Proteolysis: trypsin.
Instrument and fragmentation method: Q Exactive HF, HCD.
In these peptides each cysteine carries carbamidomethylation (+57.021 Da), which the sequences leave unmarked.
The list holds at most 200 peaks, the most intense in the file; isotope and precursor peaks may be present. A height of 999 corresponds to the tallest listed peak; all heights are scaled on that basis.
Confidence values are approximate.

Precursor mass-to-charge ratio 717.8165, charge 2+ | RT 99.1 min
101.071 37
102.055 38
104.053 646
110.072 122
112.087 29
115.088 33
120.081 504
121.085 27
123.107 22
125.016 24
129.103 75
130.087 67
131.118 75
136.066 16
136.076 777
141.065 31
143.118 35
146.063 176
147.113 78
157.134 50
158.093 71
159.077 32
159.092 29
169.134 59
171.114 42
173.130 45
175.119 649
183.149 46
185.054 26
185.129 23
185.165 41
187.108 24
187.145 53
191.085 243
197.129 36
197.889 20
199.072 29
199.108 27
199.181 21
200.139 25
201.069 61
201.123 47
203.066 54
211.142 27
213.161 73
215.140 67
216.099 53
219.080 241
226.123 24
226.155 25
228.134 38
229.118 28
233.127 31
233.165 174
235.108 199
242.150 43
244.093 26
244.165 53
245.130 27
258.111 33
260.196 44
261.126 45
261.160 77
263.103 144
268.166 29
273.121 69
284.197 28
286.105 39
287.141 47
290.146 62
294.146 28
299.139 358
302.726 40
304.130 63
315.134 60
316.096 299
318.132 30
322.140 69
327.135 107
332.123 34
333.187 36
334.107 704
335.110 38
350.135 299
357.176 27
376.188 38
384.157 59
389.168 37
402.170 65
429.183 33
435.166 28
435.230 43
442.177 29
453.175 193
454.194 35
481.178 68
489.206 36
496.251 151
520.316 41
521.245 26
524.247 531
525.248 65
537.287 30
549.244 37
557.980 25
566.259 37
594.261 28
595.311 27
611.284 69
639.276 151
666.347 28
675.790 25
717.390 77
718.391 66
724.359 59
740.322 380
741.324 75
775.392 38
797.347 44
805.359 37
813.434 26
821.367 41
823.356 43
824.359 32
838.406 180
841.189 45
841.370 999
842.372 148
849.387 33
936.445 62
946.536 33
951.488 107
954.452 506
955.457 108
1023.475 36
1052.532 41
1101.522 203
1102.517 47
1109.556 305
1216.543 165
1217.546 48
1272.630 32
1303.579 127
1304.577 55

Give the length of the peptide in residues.
12 residues.

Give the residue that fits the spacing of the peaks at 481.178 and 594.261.
The gap comes to 113.083. The residue that fits is leucine or isoleucine (L/I), residue mass 113.084.

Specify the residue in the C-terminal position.
Arginine, R.

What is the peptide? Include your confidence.
MSDFLTTDAYDR (secure)

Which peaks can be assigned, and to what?
y7 = 841.370 | immonium Y = 136.076 | b3 = 334.107 | y1 = 175.119 | immonium M = 104.053 | y4 = 524.247 | y8 = 954.452 | immonium F = 120.081 | y6 = 740.322 | b3-H2O = 316.096 | internal SDF = 350.135 | a2 = 191.085 | b2 = 219.080 | y9 = 1101.522 | internal AY = 235.108 | internal FL-CO = 233.165 | y10 = 1216.543 | y5 = 639.276 | y7 13C = 842.372 | internal DF = 263.103 | y11 = 1303.579 | y8 13C = 955.457 | internal FL = 261.160 | y6 13C = 741.324 | y1-NH3 = 158.093 | y2-NH3 = 273.121 | b4 = 481.178 | internal LT = 215.140 | y4 13C = 525.248 | y8-H2O = 936.445 | y2 = 290.146 | b2-H2O = 201.069 | y11 13C = 1304.577 | internal SD = 203.066 | internal LT-CO = 187.145 | y10 13C = 1217.546 | y9 13C = 1102.517 | y7-H2O = 823.356 | b3 13C = 335.110 | internal DFL = 376.188 | internal TTDA = 389.168 | internal LT-H2O = 197.129 | internal SDF-H2O = 332.123 | y7-H2O 13C = 824.359 | internal TTD = 318.132 | immonium R-NH3 = 112.087 | b5 = 594.261 | immonium F 13C = 121.085 | internal SD-H2O = 185.054
Likely co-fragmented peptide: YYGTINLDYASR, 2+, precursor 718.35. Ions: b2 = 327.135 | y3 = 333.187 | b3 = 384.157 | y4 = 496.251 | y6 = 724.359 | y7 = 838.406 | y8 = 951.488 | y9 = 1052.532 | y10 = 1109.556 | y11 = 1272.630